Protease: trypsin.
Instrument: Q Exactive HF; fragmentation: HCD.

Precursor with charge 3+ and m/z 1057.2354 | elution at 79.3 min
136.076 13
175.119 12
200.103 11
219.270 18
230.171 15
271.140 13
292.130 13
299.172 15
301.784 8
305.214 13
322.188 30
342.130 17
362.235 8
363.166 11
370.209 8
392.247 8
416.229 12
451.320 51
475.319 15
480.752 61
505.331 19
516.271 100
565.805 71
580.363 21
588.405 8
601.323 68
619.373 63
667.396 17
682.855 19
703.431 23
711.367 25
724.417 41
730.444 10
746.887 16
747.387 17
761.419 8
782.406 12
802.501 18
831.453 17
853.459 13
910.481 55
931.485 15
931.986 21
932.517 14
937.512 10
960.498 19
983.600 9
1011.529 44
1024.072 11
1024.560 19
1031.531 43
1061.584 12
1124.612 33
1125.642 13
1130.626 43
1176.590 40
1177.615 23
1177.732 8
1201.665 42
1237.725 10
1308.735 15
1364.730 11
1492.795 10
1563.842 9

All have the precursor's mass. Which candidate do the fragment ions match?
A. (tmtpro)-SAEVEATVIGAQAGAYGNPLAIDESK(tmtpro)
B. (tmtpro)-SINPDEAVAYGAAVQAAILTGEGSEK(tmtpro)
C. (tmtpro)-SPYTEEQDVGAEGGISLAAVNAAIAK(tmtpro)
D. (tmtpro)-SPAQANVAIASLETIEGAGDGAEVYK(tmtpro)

B fits best. Number of matched b and y ions: 4 for A, 15 for B, 2 for C and 2 for D.

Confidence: secure
Fragment matches: [(136.076, "imm Y"), (200.103, "int GAA"), (271.140, "int QAA"), (292.130, "int AYG"), (299.172, "int AVQ"), (305.214, "whole tag"), (342.130, "int PDE"), (363.166, "int AYGA"), (370.209, "int AAVQ"), (392.247, "b1"), (451.320, "y1"), (505.331, "b2"), (580.363, "y2"), (619.373, "b3"), (667.396, "y3"), (724.417, "y4"), (831.453, "b5"), (853.459, "y5"), (910.481, "y6"), (960.498, "b6"), (1011.529, "y7"), (1031.531, "b7"), (1124.612, "y8"), (1308.735, "y10")]